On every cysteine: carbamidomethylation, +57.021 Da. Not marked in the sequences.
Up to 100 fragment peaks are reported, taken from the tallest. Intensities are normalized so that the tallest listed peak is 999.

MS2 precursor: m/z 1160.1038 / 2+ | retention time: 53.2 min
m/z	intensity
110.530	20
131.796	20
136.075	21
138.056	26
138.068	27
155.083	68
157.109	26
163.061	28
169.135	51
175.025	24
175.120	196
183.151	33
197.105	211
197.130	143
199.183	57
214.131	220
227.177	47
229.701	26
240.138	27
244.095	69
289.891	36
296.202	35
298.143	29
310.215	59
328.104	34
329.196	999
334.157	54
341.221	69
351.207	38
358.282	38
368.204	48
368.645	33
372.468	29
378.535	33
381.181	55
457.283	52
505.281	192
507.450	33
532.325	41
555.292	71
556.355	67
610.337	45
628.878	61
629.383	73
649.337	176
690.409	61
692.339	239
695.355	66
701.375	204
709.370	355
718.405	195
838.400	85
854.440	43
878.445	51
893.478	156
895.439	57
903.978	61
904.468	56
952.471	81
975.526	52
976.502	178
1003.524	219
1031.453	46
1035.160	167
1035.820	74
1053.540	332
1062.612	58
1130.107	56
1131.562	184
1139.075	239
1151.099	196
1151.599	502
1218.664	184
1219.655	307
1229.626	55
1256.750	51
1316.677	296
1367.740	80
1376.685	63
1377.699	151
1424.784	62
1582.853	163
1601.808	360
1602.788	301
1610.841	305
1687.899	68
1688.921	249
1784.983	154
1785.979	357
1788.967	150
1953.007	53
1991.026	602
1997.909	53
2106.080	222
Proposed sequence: GRPGPPGVPGMPGPIGWPGPEGPR
Est. probability: 0.99
Chemical formula: C105H159N31O27S | Calculated mass: 2318.1742 Da | Precursor error: +8.1 ppm | Backbone bonds with an ion: 11 of 23 | From protein: Acetylcholinesterase collagenic tail peptide (COLQ, Q9Y215) | Protein's organism: Homo sapiens | Precursor neutral mass: 2318.193 Da | Residues whose order the peaks leave open: G1-R2, P3-G4, P5-V8, P9-M11, P12-I15, P20-E21, G22-P23
Matched peaks:
m/z 155.083: int. PG
m/z 157.109: y1-H2O+
m/z 169.135: int. VP-CO
m/z 175.120: y1+
m/z 197.105: b2-NH3+
m/z 197.130: int. VP
m/z 214.131: b2+
m/z 329.196: y3+
m/z 351.207: int. PPGV
m/z 368.204: b4+
m/z 381.181: int. PGPE
m/z 505.281: int. PGPPGV
m/z 555.292: y5+
m/z 690.409: a8+
m/z 692.339: y7-NH3+
m/z 701.375: b8-NH3+
m/z 709.370: y7+
m/z 718.405: b8+
m/z 854.440: b18++
m/z 895.439: y8+
m/z 952.471: y9+
m/z 975.526: a11+
m/z 976.502: y20++
m/z 1003.524: b11+
m/z 1053.540: y22++
m/z 1151.099: prec-H2O++
m/z 1151.599: prec-NH3++
m/z 1316.677: y13+
m/z 1367.740: b15+
m/z 1582.853: a17+
m/z 1601.808: y16+
m/z 1610.841: b17+
m/z 1991.026: b21+
m/z 2106.080: y22+

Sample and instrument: Organism(s): Homo sapiens. Proteins were subjected to digestion with trypsin. Spectra were acquired by HCD fragmentation.